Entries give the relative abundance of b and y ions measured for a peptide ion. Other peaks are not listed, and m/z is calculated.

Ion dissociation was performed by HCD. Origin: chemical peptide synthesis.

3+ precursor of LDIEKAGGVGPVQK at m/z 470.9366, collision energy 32
147.113 19 y1
229.118 65 b2
236.150 8 y4²⁺
264.661 7 y5²⁺
275.171 29 y2
342.202 1 b3
374.240 10 y3
470.782 54 y10²⁺
471.293 48 y4
528.314 71 y5
535.304 27 y11²⁺
591.846 35 y12²⁺
627.382 15 y6
649.359 71 y13²⁺
684.404 18 y7
741.425 78 y8
784.420 6 b8
812.462 100 y9
940.557 31 y10
1069.600 12 y11

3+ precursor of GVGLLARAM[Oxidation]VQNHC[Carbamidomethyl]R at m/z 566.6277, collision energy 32
157.097 13 b2
175.119 2 y1
214.119 13 b3
327.203 3 b4
335.150 2 y2
472.209 2 y3
586.251 5 y4
594.280 3 y9²⁺
629.798 22 y10²⁺
686.340 44 y11²⁺
714.310 3 y5
742.882 10 y12²⁺
762.382 2 b14²⁺
771.393 100 y13²⁺
813.378 2 y6

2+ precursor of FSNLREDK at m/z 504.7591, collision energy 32
147.113 76 y1
235.108 22 b2
262.140 29 y2
387.709 20 y6²⁺
431.225 56 y7²⁺
547.283 20 y4
618.336 8 b5
660.367 19 y5
747.378 19 b6
774.410 76 y6
861.442 100 y7
862.405 61 b7

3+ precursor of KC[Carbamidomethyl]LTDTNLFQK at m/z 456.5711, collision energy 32
147.113 66 y1
252.136 4 b4²⁺
268.166 10 y4²⁺
275.171 34 y2
289.133 18 b2
325.187 11 y5²⁺
360.173 5 b6²⁺
402.217 38 b3
422.240 100 y3
503.265 19 b4
535.324 45 y4
618.292 70 b5
649.367 33 y5
719.339 18 b6
750.414 6 y6
833.382 31 b7
865.441 5 y7
946.466 5 b8

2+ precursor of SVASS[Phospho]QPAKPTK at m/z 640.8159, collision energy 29
147.113 13 y1
187.108 67 b2
258.145 39 b3
345.177 7 b4
345.213 100 y3
473.308 11 y4
547.766 43 y10²⁺
641.398 53 y6
936.455 20 y8
1023.487 13 y9
1094.524 29 y10

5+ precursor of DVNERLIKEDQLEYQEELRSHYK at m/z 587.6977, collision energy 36
147.113 56 y1
215.103 37 b2
307.648 2 b5²⁺
310.176 59 y2
329.146 5 b3
345.688 1 y5²⁺
364.190 1 b6²⁺
402.230 16 y6²⁺
447.235 4 y3
447.565 1 b11³⁺
451.558 4 y10³⁺
466.751 11 y7²⁺
528.274 2 b13³⁺
531.272 29 y8²⁺
534.267 8 y4
549.301 9 b9²⁺
595.302 37 y9²⁺
606.815 18 b10²⁺
613.295 3 y14³⁺
668.329 10 b16³⁺
670.844 17 b11²⁺
676.833 100 y10²⁺
690.368 7 y5
727.373 15 b6
741.355 38 y11²⁺
774.397 2 y18³⁺
791.907 3 b13²⁺
797.897 10 y12²⁺
803.452 8 y6
840.457 42 b7
861.926 2 y13²⁺
919.439 2 y14²⁺
932.495 7 y7
968.552 4 b8
983.961 2 y15²⁺
1061.537 12 y8
1189.596 1 y9

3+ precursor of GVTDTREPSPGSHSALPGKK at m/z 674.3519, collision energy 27
147.113 64 y1
157.097 21 b2
419.251 21 y8²⁺
429.282 57 y4
539.804 71 y11²⁺
542.366 21 y5
613.403 21 y6
631.846 36 y13²⁺
661.310 29 b13²⁺
700.435 43 y7
704.826 36 b14²⁺
740.345 36 b15²⁺
759.363 50 b7
796.887 100 b16²⁺
824.942 29 y16²⁺
837.494 14 y8
873.924 14 b18²⁺
882.455 36 y17²⁺
932.979 71 y18²⁺
937.971 64 b19²⁺
943.448 57 b9
1184.554 14 b12

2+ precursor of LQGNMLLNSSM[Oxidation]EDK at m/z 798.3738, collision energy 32
147.113 18 y1
242.150 100 b2
262.140 31 y2
299.171 24 b3
391.182 13 y3
413.214 15 b4
538.218 15 y4
544.255 18 b5
625.250 26 y5
649.292 8 y11²⁺
657.339 5 b6
712.282 42 y6
741.832 5 y13²⁺
826.325 80 y7
939.409 85 y8
1052.493 54 y9
1183.533 30 y10
1297.576 10 y11
1354.598 94 y12

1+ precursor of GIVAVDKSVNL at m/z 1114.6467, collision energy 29
171.113 13 b2
270.181 50 b3
341.218 100 b4
440.287 57 b5
555.314 23 b6
560.340 42 y5
675.367 49 y6
683.409 18 b7
770.441 85 b8
774.436 18 y7
845.473 24 y8
869.509 62 b9
944.541 9 y9
983.552 39 b10

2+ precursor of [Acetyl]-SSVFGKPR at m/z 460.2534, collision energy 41
175.119 16 y1
217.082 3 b2
229.148 2 y4²⁺
272.172 26 y2
302.682 16 y5²⁺
316.150 5 b3
352.216 2 y6²⁺
400.267 7 y3
457.288 65 y4
604.357 100 y5
703.425 11 y6
790.457 5 y7